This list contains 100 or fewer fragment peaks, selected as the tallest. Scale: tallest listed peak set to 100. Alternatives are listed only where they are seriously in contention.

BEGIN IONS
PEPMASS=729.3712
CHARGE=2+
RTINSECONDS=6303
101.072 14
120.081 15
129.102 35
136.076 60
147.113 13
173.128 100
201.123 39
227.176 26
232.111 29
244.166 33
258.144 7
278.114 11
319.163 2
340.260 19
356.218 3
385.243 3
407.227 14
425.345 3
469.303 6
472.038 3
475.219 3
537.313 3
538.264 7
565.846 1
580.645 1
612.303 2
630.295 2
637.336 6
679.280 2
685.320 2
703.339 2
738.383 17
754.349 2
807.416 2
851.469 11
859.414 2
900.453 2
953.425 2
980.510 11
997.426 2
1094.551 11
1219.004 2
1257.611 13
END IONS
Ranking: {"TVYNELTVMYPK": 0.99}
PTMs: none
Matched intensity: 71%
Bonds covered: 10 of 11
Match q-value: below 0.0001
Protein match: Phenylalanine-4-hydroxylase (pah-1, P90925)
Position in protein: 189-200
Residues whose order the peaks leave open: T1-V2
Fragment matches: 129.102 = y1-H2O, 136.076 = imm Y, 147.113 = y1, 173.128 = a2, 201.123 = b2, 244.166 = y2, 278.114 = int(YN), 407.227 = y3, 538.264 = y4, 637.336 = y5, 738.383 = y6, 851.469 = y7, 980.510 = y8, 1094.551 = y9, 1257.611 = y10

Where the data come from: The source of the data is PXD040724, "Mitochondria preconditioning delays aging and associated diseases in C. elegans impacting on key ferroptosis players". The sample under study is from Caenorhabditis elegans. The sample: material: whole worms; extract: tryptic digest of worm lysate. The digest was prepared with trypsin. Instrument = Q Exactive.